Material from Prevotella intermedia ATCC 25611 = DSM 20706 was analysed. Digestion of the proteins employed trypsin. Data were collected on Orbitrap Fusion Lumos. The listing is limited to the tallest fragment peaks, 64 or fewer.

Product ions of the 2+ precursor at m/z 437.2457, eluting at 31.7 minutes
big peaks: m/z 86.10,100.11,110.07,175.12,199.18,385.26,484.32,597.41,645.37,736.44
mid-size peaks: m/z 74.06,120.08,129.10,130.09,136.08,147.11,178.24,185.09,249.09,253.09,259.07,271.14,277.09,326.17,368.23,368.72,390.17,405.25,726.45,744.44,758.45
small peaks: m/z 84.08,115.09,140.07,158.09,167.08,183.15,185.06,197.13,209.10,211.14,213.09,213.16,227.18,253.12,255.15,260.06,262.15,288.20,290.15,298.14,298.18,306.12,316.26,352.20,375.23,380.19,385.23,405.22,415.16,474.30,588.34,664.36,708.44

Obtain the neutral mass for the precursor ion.
It comes to 872.477 Da, via (m/z − 1.00728) × 2.

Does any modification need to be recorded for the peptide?
Yes, it has oxidation on M1.

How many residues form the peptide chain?
7 residues in total.

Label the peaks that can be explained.
86.10: imm L/I
158.09: y1-NH3
175.12: y1
183.15: PL-CO internal
197.13: VP internal
211.14: PL internal
213.09: b2-CH4SO
213.16: LV internal
249.09: a2
259.07: b2-H2O
277.09: b2
288.20: y2
326.17: b3-CH4SO
368.23: y3-NH3
385.26: y3
390.17: b3
405.25: p-CH4SO++
484.32: y4
597.41: y5
708.44: y6-H2O
726.45: y6

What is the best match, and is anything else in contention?
#1 M[+15.9949]ELVPLR (prob. 99%)